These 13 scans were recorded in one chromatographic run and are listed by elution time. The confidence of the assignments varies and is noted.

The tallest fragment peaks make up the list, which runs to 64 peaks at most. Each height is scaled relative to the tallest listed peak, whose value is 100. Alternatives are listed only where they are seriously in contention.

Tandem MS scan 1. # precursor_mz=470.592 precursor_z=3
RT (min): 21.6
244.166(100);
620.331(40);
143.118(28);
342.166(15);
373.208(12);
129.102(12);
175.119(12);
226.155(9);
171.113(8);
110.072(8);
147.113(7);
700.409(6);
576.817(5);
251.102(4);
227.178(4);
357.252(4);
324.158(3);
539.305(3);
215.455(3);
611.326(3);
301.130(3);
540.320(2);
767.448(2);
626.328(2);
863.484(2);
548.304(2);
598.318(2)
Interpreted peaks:
* 175.119 = y1 +R
* 548.304 = y9^2
* 576.817 = y10^2 +G
* 620.331 = y11^2 +S
* 171.113 = b2 +AV
* 539.305 = y4-NH3
* 863.484 = y7-NH3
* 611.326 = y11-H2O^2
* 143.118 = a2
Candidate: AVSGNTPVQPQRR, fairly confident
Theoretical neutral mass: 1408.7535 Da

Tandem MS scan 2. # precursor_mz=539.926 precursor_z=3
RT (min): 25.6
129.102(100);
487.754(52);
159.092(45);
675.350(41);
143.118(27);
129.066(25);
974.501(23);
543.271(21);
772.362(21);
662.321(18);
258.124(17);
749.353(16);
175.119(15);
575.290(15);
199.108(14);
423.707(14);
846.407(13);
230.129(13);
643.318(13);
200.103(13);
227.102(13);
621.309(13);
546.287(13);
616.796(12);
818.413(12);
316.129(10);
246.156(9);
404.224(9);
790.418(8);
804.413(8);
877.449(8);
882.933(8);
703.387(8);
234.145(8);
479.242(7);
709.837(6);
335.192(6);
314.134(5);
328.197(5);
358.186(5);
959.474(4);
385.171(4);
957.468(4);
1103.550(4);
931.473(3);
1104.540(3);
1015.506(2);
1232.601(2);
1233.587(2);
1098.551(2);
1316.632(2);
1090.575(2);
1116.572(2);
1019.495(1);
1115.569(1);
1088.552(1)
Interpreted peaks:
* 175.119 = y1 +R
* 246.156 = y2 +A
* 404.224 = y4 +GT
* 575.290 = y6 +GN
* 662.321 = y7 +S
* 749.353 = y8 +S
* 846.407 = y9 +P
* 423.707 = y9^2
* 328.197 = b4
* 643.318 = b6 +WE
* 772.362 = b7 +E
* 200.103 = internal-GAA
* 314.134 = internal-EPS
* 159.092 = Imm-W
Candidate: KGAAWEEPSSGNGTAR, confident
Theoretical neutral mass: 1616.7543 Da

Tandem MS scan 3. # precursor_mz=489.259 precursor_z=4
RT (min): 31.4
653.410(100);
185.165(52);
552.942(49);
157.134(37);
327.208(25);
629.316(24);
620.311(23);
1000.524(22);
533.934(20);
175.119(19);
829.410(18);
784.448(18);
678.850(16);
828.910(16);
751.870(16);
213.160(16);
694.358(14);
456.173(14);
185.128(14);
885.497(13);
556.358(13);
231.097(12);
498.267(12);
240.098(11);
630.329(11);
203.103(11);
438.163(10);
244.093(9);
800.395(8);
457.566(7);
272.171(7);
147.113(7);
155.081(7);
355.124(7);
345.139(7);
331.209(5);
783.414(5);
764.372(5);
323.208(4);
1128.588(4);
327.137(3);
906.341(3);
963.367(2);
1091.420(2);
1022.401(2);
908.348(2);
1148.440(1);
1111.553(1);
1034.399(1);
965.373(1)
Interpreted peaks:
* 175.119 = y1 +R
* 630.329 = y9^2
* 694.358 = y10^2 +Q
* 751.870 = y11^2 +D
* 800.395 = y12^2 +P
* 533.934 = y12^3
* 828.910 = y13^2 +G
* 552.942 = y13^3
* 185.128 = b2 +AL
* 157.134 = a2
* 829.410 = y13^2 iso1
Candidate: ALIGPDQKEYHRELER, fairly confident
Theoretical neutral mass: 1953.0068 Da

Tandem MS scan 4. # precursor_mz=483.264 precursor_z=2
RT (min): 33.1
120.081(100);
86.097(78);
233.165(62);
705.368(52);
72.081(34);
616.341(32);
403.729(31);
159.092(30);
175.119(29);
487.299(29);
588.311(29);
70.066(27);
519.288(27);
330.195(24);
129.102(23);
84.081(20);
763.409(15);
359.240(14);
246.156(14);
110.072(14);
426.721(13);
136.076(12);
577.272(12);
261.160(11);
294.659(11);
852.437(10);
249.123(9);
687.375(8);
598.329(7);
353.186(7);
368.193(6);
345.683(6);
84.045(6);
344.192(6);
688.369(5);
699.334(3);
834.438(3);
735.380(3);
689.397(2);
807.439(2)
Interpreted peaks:
* 519.288 = y4
* 705.368 = y5 +W
* 353.186 = y5^2
* 852.437 = y6 +F
* 426.721 = y6^2
* 261.160 = b2 +LF
* 129.102 = y1-H2O
* 233.165 = a2
* 84.045 = Imm-E-H2O
* 84.081 = Imm-K-NH3
* 86.097 = Imm-L/I
* 120.081 = Imm-F
* 159.092 = Imm-W
Candidate: LFWSERK, leaning
Another precursor seems to contribute: TRSKDVFEQLAR, charge 3, m/z 483.93; its peaks: y1 175.119, y2 246.156, y3 359.240, y4 487.299, b5 588.311, y5 616.341, b6 687.375, y6 763.409

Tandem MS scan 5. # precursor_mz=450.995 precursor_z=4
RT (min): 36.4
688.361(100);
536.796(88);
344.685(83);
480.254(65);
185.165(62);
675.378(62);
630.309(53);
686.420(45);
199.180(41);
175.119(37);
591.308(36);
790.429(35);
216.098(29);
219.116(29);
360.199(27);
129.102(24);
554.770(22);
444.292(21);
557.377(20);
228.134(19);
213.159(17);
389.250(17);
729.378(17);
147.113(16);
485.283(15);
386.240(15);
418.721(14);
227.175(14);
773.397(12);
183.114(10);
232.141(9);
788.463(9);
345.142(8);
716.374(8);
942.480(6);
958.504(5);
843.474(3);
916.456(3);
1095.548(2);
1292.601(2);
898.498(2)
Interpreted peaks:
* 175.119 = y1 +R
* 232.141 = y2 +G
* 360.199 = y3 +Q
* 716.374 = y6 +NEI
* 480.254 = y8^2 +SR
* 536.796 = y9^2 +I
* 386.240 = b4
* 630.309 = b6 +ED
* 729.378 = b7 +V
* 942.480 = y8-NH3
Candidate: KGTVEDVISRNEIQGR, confident
Theoretical neutral mass: 1799.9490 Da

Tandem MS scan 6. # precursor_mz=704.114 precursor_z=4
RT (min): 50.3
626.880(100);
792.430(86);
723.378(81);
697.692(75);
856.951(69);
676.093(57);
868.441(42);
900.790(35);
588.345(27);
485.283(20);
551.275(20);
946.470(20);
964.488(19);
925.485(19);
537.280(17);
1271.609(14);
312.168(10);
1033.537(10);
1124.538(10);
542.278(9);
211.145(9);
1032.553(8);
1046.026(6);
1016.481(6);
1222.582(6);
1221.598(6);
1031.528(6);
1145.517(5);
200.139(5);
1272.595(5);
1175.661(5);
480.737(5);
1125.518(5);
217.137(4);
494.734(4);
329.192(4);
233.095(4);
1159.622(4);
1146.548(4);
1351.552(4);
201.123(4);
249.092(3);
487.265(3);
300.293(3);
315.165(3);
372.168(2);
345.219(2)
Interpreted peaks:
* 329.192 = y3 +PGR
* 626.880 = y11^2
* 792.430 = y14^2 +SED
* 856.951 = y15^2 +E
* 925.485 = y16^2 +H
* 1046.026 = y19^2 +GPS
* 697.692 = y19^3
* 868.441 = y24^3
* 900.790 = y25^3 +P
* 211.145 = b2 +IP
* 723.378 = b7
* 964.488 = b10 +GPS
* 551.275 = b11^2 +H
* 312.168 = y3-NH3
* 946.470 = b10-H2O
* 201.123 = internal-VT
Candidate: IPPRGSDGPSHESEDFPRPLVTLPGR, fairly confident
Theoretical neutral mass: 2812.4256 Da

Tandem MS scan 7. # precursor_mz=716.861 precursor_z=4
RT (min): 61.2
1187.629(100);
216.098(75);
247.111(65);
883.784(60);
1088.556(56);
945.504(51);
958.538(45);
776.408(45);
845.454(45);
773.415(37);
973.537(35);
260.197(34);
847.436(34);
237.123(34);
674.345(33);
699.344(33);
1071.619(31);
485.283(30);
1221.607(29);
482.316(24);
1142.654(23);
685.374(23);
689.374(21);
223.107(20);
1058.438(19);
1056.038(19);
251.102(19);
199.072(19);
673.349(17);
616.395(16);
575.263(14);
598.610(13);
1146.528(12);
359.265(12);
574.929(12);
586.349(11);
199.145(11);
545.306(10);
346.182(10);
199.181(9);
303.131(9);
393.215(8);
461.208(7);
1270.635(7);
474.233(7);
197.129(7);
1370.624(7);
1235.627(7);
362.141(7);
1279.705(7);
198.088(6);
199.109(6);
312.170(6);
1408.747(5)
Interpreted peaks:
* 260.197 = y2 +LK
* 359.265 = y3 +V
* 845.454 = y7
* 958.538 = y8 +L
* 1071.619 = y9 +L
* 1142.654 = y10 +A
* 1279.705 = y11 +H
* 1408.747 = y12 +E
* 945.504 = y17^2
* 883.784 = y24^3
* 216.098 = b2 +SQ
* 303.131 = b3 +S
* 574.929 = b16^3
* 598.610 = b17^3 +A
* 198.088 = b2-H2O
* 199.072 = b2-NH3
* 575.263 = b16^3 iso1
Candidate: SQSDGDEKKPGPVMEHALLNDAWVLK, fairly confident
Theoretical neutral mass: 2863.4174 Da

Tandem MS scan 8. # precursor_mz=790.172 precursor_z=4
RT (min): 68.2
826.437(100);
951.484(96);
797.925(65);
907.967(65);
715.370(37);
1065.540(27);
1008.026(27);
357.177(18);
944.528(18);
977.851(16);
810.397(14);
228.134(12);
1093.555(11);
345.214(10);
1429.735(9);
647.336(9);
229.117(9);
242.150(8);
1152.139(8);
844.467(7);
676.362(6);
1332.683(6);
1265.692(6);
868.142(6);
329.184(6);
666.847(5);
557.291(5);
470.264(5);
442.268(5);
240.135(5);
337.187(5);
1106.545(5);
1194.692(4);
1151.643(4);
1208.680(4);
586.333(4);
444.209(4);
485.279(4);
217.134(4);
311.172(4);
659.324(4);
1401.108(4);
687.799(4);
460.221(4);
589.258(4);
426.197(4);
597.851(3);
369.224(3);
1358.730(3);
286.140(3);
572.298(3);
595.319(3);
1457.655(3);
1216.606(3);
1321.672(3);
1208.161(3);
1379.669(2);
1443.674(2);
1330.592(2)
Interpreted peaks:
* 345.214 = y3 +PTK
* 944.528 = y9
* 1194.692 = y11 +HI
* 597.851 = y11^2
* 1151.643 = y21^2
* 1208.161 = y22^2 +I
* 1265.692 = y23^2 +D
* 228.134 = b2 +NI
* 329.184 = b3 +T
* 485.279 = y5-H2O
* 311.172 = b3-H2O
* 426.197 = b4-NH3
* 1321.672 = b12-H2O
* 1152.139 = y21^2 iso1
Candidate: NITNNADIQQINRPSNVAHILQSLSAPTK, fairly confident
Theoretical neutral mass: 3156.6640 Da
Another precursor seems to contribute: GALDLSYGPGPSLRPQNVTSWR, charge 3, m/z 791.08; its peaks: b3 242.150, b4 357.177, b5 470.264, b6 557.291

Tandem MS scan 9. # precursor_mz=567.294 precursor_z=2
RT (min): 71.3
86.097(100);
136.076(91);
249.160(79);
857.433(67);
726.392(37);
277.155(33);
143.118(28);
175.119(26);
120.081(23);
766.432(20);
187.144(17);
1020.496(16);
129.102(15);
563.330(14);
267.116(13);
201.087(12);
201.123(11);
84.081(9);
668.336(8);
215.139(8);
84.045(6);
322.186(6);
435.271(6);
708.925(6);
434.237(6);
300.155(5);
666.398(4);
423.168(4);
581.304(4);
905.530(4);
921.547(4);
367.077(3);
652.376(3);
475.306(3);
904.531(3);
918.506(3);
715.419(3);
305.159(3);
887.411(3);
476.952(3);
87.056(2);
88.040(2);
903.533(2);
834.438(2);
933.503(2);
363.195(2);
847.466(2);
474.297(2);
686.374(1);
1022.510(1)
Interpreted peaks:
* 175.119 = y1 +R
* 322.186 = y2 +F
* 435.271 = y3 +L
* 563.330 = y4 +Q
* 726.392 = y5 +Y
* 857.433 = y6 +M
* 1020.496 = y7 +Y
* 277.155 = b2 +LY
* 305.159 = y2-NH3
* 249.160 = a2
* 423.168 = internal-MYQ
* 84.045 = Imm-Q-NH3
* 86.097 = Imm-L/I
* 120.081 = Imm-F
* 136.076 = Imm-Y
Candidate: LYMYQLFR, confident
Theoretical neutral mass: 1132.5739 Da

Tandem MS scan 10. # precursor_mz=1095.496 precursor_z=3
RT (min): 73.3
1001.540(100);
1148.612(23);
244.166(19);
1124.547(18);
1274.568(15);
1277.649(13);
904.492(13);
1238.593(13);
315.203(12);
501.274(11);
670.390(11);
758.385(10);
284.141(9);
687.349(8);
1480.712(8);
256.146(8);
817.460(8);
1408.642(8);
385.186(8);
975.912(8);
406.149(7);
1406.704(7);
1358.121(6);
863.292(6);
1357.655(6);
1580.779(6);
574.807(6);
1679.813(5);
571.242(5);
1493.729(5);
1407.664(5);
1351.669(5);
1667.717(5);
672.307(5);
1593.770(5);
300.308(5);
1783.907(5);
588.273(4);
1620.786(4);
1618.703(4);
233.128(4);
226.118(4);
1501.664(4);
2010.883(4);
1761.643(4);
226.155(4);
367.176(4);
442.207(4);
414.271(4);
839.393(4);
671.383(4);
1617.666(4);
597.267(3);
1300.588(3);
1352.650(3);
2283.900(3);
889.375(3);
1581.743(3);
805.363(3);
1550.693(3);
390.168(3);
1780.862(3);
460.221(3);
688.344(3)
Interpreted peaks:
* 244.166 = y2 +PK
* 315.203 = y3 +A
* 414.271 = y4 +V
* 670.390 = y7 +GAQ
* 817.460 = y8 +F
* 904.492 = y9 +S
* 1001.540 = y10 +P
* 501.274 = y10^2
* 1148.612 = y11 +F
* 574.807 = y11^2
* 1277.649 = y12 +E
* 1406.704 = y13 +E
* 1493.729 = y14 +S
* 1580.779 = y15 +S
* 571.242 = b5
* 1274.568 = b12
* 1617.666 = b15 +PDM
* 226.155 = y2-H2O
* 256.146 = internal-PW-CO
* 284.141 = internal-PW
* 367.176 = internal-PWT-H2O
* 385.186 = internal-PWT
* 460.221 = internal-PSFGA
Candidate: DAPWTSNSSEKAPDMSSSEEFPSFGAQVAPK, confident
Theoretical neutral mass: 3283.4616 Da

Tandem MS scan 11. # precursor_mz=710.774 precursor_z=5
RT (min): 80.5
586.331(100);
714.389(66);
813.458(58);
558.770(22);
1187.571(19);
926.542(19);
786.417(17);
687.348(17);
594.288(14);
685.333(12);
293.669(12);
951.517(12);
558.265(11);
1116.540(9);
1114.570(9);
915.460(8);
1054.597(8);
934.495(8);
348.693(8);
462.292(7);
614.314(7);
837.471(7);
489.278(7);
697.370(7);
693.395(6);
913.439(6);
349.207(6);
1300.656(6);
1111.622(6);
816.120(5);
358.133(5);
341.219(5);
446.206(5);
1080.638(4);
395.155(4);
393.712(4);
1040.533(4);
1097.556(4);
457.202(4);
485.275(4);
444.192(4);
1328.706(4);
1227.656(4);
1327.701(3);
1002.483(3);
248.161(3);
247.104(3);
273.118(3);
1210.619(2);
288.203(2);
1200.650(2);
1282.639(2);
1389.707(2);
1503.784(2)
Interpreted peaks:
* 248.161 = y2 +TK
* 349.207 = y3 +T
* 462.292 = y4 +L
* 837.471 = y7 +EFV
* 951.517 = y8 +N
* 1114.570 = y9 +Y
* 1227.656 = y10 +L
* 358.133 = b3 +DNQ
* 457.202 = b4 +V
* 934.495 = y8-NH3
* 1097.556 = y9-NH3
* 1210.619 = y10-NH3
* 1300.656 = b12-H2O
Candidate: DNQVVQLHPSTVLDHKPEWVLYNEFVLTTK, fairly confident
Theoretical neutral mass: 3548.8304 Da

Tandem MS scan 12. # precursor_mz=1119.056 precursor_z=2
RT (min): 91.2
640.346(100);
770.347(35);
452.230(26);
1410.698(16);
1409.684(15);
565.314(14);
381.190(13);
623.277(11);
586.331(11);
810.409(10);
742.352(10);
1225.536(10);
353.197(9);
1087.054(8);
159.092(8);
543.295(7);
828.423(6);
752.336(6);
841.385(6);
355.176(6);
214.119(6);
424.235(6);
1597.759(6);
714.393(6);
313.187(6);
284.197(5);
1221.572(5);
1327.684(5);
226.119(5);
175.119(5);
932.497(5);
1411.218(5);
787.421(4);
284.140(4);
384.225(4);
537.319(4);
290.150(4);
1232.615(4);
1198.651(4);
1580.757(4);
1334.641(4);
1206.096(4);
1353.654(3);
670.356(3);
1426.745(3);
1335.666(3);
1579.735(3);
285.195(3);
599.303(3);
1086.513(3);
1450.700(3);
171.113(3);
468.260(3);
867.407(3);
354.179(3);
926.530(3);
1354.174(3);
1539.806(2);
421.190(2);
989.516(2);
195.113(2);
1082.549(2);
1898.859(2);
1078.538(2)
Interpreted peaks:
* 543.295 = y5
* 640.346 = y6 +P
* 787.421 = y7 +F
* 1409.684 = y15
* 214.119 = b3 +AAA
* 313.187 = b4 +V
* 384.225 = b5 +A
* 670.356 = b8 +QGT
* 828.423 = b10 +SA
* 1450.700 = b18
* 1597.759 = b19 +F
* 171.113 = y2-H2O
* 810.409 = b10-H2O
* 1579.735 = b19-H2O
* 1580.757 = b19-NH3
* 226.119 = internal-APG
* 355.176 = internal-PWA
* 381.190 = internal-PPW
* 452.230 = internal-PPWA
* 468.260 = internal-PWAL
* 565.314 = internal-PPWAL
* 159.092 = Imm-W
* 1410.698 = y15 iso1
Candidate: AAAVAQGTSAPGPEGGGAFPPWALG, fairly confident
Theoretical neutral mass: 2236.0913 Da

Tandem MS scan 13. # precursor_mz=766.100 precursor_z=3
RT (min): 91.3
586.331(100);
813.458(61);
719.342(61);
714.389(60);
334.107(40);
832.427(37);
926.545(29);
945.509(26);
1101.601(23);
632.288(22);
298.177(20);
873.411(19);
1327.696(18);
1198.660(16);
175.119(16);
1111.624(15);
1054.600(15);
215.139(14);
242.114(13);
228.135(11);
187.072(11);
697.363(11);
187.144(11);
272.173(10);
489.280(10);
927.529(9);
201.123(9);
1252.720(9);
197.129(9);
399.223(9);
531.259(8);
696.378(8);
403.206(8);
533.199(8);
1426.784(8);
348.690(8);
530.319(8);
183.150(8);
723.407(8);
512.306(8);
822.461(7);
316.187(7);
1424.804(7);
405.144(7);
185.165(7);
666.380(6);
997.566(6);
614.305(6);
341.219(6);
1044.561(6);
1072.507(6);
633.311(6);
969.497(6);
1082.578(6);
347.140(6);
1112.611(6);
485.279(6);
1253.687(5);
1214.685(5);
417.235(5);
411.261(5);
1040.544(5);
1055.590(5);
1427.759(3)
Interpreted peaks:
* 175.119 = y1 +R
* 403.206 = y3 +NN
* 531.259 = y4 +Q
* 719.342 = y6 +ST
* 832.427 = y7 +L
* 945.509 = y8 +L
* 1101.601 = y10 +GV
* 1214.685 = y11 +I
* 215.139 = b2 +IT
* 316.187 = b3 +T
* 530.319 = b5 +IT
* 1252.720 = b13
* 614.305 = y5-H2O
* 197.129 = b2-H2O
* 298.177 = b3-H2O
* 411.261 = b4-H2O
* 512.306 = b5-H2O
* 666.380 = b7-H2O
* 187.144 = a2
* 242.114 = internal-PGS
* 399.223 = internal-STPI
* 417.235 = internal-TTIT
Candidate: ITTITPGSTPIIGVLLSTQNNR, confident
Theoretical neutral mass: 2295.2798 Da

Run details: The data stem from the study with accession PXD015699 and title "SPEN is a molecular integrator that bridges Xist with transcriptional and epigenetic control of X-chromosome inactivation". Species of origin: Mus musculus. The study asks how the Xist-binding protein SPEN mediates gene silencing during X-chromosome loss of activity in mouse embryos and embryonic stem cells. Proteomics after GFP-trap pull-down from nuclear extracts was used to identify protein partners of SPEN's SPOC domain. Enzyme used for proteolysis: trypsin. Fragmentation was carried out by HCD, with Q Exactive HF-X as the instrument.